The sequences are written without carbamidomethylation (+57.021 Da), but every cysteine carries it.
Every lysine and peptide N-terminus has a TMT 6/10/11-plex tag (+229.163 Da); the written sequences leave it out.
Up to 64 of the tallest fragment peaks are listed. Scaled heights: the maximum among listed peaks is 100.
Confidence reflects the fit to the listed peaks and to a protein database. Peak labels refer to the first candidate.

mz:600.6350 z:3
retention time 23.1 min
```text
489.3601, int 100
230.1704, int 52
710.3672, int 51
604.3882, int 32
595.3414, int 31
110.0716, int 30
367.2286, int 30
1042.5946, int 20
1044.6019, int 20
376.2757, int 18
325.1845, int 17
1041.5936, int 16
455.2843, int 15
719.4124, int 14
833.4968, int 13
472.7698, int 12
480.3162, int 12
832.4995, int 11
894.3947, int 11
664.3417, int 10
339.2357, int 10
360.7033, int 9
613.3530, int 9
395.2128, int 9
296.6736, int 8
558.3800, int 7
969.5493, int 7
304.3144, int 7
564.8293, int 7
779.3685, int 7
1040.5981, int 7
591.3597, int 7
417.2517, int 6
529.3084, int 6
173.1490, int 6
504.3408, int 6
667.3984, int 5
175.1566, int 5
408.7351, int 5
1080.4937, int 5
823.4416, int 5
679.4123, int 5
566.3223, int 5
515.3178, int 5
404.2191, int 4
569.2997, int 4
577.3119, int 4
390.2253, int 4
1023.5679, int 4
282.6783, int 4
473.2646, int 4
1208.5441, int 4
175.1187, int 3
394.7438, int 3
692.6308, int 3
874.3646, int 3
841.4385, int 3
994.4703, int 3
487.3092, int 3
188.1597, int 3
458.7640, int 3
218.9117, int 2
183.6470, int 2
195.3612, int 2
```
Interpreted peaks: y1 +R 175.1187 | y5 577.3119 | y6 +S 664.3417 | y7 +D 779.3685 | y8 +D 894.3947 | y10 +SV 1080.4937 | y12 +GA 1208.5441 | b3 +APG 455.2843 | b4++ +H 296.6736 | b5++ +G 325.1845 | b6++ +A 360.7033 | b7++ +S 404.2191 | b7-H2O++ 395.2128 | immonium H 110.0716 | tag ion 230.1704
Putative peptide: APGHGASVDDSPFGTR (98%)
Formula: C74[13C]4H119N22[15N]O26
Theoretical neutral mass: 1798.8801 Da
Error: +1.7 ppm
Intensity explained: 25%
Cleavages seen: 10 of 15
Species: Rattus norvegicus
Residues the ladder does not order: A1-G3, P12-T15

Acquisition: The sample was obtained from Rattus norvegicus. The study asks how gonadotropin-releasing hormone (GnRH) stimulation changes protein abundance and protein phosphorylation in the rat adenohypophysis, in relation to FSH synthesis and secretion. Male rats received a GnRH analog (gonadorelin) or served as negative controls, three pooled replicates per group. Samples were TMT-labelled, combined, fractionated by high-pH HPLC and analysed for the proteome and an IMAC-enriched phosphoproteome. The sample: material: adenohypophysis; multiplexed conditions: negative control and GnRH (gonadorelin) treated. Digestion was done with trypsin. MS/MS on Q Exactive HF, fragmentation by HCD.